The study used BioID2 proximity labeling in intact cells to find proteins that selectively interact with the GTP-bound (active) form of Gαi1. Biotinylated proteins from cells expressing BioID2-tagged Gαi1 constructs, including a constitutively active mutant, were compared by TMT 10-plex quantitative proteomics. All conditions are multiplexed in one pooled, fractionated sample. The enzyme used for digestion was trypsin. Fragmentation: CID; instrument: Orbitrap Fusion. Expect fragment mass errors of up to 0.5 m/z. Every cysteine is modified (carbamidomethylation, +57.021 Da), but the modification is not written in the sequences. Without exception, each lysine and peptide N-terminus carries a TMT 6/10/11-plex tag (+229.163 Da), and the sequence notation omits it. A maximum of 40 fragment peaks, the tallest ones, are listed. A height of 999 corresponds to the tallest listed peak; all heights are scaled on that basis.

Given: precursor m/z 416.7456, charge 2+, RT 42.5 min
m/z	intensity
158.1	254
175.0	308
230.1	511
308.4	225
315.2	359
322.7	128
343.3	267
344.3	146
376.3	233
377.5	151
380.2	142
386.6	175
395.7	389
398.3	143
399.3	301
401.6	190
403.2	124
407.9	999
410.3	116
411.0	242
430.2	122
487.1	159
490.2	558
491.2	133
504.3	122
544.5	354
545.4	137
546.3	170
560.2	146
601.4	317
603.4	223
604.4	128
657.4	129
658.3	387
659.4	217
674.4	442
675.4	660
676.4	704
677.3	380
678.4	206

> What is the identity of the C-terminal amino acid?
R (arginine).

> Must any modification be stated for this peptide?
None.

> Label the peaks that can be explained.
158.1 = y(1)-NH3; 175.0 = y(1); 315.2 = a(1); 343.3 = b(1); 403.2 = y(5); 407.9 = prec-H2O++; 430.2 = b(2); 490.2 = y(6); 491.2 = y(6) isotope; 601.4 = b(5); 658.3 = b(6); 659.4 = b(6) isotope

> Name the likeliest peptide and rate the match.
LSGGGGR 98%

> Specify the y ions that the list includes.
y1, y5 and y6.

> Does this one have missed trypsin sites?
No missed cleavages.

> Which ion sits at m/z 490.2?
Assignment for m/z 490.2: y(6), i.e. the last 6 residues (SGGGGR), charge 1+.

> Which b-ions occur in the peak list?
b1, b2, b5 and b6.